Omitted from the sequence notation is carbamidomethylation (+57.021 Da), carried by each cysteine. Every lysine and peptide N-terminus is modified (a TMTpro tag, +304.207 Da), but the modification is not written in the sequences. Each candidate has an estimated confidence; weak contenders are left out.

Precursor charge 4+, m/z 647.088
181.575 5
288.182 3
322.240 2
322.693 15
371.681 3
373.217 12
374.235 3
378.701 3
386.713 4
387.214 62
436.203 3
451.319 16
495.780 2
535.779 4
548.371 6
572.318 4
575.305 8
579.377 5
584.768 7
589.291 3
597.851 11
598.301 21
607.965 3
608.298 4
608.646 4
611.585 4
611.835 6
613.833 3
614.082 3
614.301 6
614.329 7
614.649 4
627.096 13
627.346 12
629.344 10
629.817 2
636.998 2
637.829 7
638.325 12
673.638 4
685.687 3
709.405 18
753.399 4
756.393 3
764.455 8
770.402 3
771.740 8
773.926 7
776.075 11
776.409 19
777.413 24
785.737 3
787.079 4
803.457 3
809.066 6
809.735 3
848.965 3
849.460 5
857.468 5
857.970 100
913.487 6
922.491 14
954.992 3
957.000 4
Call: RNS[+79.9663]EPAEGLRTPEGQQK, 99%
Share of listed intensity explained: 52%
Bonds covered: 9 of 16
Protein match: Death domain-associated protein 6 (Daxx, O35613)
Location: 513-529
Taxon: Mus musculus
Measured neutral mass: 2584.323 Da
Ion assignments: {"y(13)++": 857.970, "b(4)-H3PO4++": 387.214, "y(10)++": 709.405, "y(1)": 451.319, "b(3)-H3PO4++": 322.693, "y(14)++": 922.491, "y(4)": 764.455, "y(11)++": 773.926, "b(7)++": 584.768, "y(14)-H2O++": 913.487, "y(2)": 579.377, "y(13)-NH3++": 849.460, "b(7)-H3PO4++": 535.779, "y(13)+++": 572.318, "y(15)-H3PO4++": 957.000, "b(13)+++ isotope": 608.298, "y(13)-H2O++": 848.965, "b(4)++": 436.203, "b(2)++": 288.182, "b(13)+++": 607.965, "b(15)-H3PO4++": 954.992, "b(3)++": 371.681, "y(6)++": 495.780}

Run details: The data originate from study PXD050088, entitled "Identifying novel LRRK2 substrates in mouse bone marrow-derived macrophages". Taxon: Mus musculus. The sample: material: bone marrow-derived macrophages. Proteins were proteolysed with trypsin. The spectra come from Orbitrap Eclipse, and fragmentation was by CID.